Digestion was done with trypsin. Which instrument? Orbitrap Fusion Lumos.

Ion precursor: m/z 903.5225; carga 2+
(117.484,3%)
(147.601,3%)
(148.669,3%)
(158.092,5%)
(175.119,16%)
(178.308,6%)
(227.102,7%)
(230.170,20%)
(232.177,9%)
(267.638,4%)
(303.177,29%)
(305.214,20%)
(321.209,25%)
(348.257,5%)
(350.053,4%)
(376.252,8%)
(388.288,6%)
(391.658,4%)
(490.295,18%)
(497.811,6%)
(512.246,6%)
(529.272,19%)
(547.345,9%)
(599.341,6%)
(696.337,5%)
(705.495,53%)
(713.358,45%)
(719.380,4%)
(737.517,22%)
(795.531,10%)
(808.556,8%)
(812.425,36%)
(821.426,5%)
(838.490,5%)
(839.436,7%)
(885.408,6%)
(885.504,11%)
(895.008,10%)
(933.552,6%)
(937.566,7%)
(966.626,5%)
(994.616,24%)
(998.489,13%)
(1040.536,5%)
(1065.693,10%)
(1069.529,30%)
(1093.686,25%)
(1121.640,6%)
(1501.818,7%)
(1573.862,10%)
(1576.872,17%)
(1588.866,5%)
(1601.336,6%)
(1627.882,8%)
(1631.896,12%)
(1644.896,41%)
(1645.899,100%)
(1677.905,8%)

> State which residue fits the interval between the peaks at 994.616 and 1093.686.
It works out to 99.070, which fits valine (V) (residue mass 99.068).

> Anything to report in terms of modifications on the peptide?
Yes. To report: a TMTpro tag on the N-terminus and a TMTpro tag on K1.

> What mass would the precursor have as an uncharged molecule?
Subtract 1.00728 from the m/z and multiply the result by 2: 1805.030 Da.

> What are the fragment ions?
{"y1 +R": 175.119, "y3 +AG": 303.177, "y5 +PE": 529.272, "y7 +PS": 713.358, "y8 +V": 812.425, "y10 +GE": 998.489, "y11 +A": 1069.529, "b1 +[TMTpro]-K[TMTpro]": 737.517, "b2 +A": 808.556, "b4 +GE": 994.616, "b5 +V": 1093.686, "y1-NH3": 158.092, "y5-NH3": 512.246, "y7-NH3": 696.337, "a4": 966.626, "a5": 1065.693, "prec-NH3++": 895.008, "whole tag": 305.214}

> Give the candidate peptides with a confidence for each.
1) [TMTpro]-K[TMTpro]AGEVPSPEAGR (99%)

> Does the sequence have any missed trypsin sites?
1 found, after K1.

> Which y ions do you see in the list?
y1, y3, y5, y7, y8, y10 and y11.

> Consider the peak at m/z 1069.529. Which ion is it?
The signal at m/z 1069.529 corresponds to y11, namely the last 11 residues (AGEVPSPEAGR), charge 1+.

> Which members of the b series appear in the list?
b1, b2, b4 and b5.